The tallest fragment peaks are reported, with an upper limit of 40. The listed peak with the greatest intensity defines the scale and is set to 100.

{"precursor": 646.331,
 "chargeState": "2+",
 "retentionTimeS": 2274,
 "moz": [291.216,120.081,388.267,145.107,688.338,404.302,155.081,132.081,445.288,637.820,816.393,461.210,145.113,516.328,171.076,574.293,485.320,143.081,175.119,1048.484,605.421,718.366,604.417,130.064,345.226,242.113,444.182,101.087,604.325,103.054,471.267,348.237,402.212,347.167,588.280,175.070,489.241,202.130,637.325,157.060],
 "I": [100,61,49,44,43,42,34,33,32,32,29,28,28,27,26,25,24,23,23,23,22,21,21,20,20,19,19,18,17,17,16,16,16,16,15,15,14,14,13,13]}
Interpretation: (itraq4)-VTMQNLND(cam)R
Conf.: 0.90
Modifications: an iTRAQ 4-plex tag on the N-terminus and carbamidomethylation on D8 | Chemical formula: C49[13C]3H90N17[15N]O18S | Matched intensity: 29% | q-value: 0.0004 | Order taken from the database: none
Fragment ions: {"175.12": "y(1)", "345.23": "b(2)", "347.17": "y(2)", "444.18": "y(3)-NH3", "461.21": "y(3)", "574.29": "y(4)", "604.33": "b(4)", "637.33": "precursor-H2O++", "637.82": "precursor-NH3++", "688.34": "y(5)", "718.37": "b(5)", "816.39": "y(6)", "1048.48": "y(8)"}

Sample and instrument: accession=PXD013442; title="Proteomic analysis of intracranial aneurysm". Biological source: Homo sapiens. Proteins were cut into peptides with trypsin. The spectra come from LTQ Orbitrap, and fragmentation was by HCD.